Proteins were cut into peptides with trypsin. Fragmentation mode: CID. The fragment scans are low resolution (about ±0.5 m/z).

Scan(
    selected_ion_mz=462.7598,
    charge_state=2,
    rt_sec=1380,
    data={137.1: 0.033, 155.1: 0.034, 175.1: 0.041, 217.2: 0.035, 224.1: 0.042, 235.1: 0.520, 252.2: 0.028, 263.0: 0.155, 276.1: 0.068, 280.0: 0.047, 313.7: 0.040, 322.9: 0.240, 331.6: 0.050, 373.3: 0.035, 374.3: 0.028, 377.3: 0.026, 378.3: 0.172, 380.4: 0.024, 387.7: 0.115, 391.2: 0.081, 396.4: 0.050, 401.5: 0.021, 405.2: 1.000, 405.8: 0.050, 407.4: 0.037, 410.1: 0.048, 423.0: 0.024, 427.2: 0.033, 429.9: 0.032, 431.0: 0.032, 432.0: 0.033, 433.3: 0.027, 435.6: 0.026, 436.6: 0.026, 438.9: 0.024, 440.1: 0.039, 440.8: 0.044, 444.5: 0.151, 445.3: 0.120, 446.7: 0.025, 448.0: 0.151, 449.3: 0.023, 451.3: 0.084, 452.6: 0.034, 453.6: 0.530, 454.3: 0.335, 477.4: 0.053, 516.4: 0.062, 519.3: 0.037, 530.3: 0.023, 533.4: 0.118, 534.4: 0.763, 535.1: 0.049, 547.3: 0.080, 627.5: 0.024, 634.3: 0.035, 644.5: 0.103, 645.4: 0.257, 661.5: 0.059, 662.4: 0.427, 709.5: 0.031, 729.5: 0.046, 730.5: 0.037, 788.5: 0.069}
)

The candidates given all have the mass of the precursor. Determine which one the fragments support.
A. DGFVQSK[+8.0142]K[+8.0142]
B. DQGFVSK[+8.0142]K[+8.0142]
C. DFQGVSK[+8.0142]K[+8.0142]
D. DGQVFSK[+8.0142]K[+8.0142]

C, which is DFQGVSK[+8.0142]K[+8.0142].

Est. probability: 99%
Interpreted peaks:
mz,ion
155.1,y(1)
378.3,y(3)
477.4,y(4)
534.4,y(5)
662.4,y(6)
405.2,y(7)++
263.0,b(2)
391.2,b(3)
547.3,b(5)
634.3,b(6)
137.1,y(1)-H2O
516.4,y(5)-H2O
644.5,y(6)-H2O
645.4,y(6)-NH3
322.9,y(6)-H2O++
530.3,b(5)-NH3
235.1,a(2)
519.3,a(5)
453.6,p-H2O++